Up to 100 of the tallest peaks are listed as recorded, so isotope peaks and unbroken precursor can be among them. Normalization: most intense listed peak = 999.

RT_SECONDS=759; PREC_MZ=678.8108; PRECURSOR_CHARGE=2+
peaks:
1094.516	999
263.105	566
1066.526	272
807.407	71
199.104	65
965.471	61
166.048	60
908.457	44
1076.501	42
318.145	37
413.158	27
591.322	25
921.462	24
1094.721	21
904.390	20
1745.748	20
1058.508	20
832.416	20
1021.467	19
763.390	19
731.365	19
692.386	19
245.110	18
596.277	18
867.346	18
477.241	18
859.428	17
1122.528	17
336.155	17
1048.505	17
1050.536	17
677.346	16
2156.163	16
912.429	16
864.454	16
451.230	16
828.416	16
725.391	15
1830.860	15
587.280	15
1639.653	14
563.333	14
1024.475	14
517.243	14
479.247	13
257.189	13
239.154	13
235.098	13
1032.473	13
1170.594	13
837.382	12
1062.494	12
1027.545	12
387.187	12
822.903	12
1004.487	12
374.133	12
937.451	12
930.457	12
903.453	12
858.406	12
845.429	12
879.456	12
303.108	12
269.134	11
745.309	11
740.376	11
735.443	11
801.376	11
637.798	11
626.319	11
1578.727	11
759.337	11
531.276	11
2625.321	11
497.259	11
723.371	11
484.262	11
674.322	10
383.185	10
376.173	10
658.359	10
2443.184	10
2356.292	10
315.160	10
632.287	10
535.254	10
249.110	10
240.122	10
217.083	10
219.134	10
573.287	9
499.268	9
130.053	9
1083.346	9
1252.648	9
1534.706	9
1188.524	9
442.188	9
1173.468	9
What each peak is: y1 +M(ox) (166.048); y2 +P (263.105); y9 (1021.467); y10 +T (1122.528); b3 +SFT (336.155); b5 +VR (591.322); b6 +T (692.386); b7 +D (807.407); b8 +T (908.457); b9 +G (965.471); b10 +E (1094.516); b11^2 +P (596.277); y2-CH4SO (199.104); y3-H2O (374.133); y8-CH4SO (858.406); y8-H2O (904.390); y10-CH4SO (1058.508); b3-H2O (318.145); b10-H2O (1076.501); b11-H2O^2 (587.280); a5 (563.333); a10 (1066.526); int(TD) (217.083)
Putative peptide: SFTVRTDTGEPM(ox) (prob. 99%)
Elemental formula: C56H89N15O22S
Monoisotopic mass: 1355.6027 Da
Matched intensity: 71%
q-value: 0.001
Protein's organism: Homo sapiens
Order not shown by the fragments: S1-F2, V4-R5

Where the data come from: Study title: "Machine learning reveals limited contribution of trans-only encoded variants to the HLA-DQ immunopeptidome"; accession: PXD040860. This sample is of Homo sapiens origin. Recorded for this sample: run type: fraction series; strain: IHW09093; material: HLA-homozygous B lymphoblastoid cells; medium: RPMI with 15% fetal bovine serum and sodium pyruvate; extract: HLA-DQ-bound peptides (SPVL3 antibody affinity eluate); fraction: RP-HPLC fraction 19. Sample preparation did not include digestion with a protease. Run on TripleTOF 5600.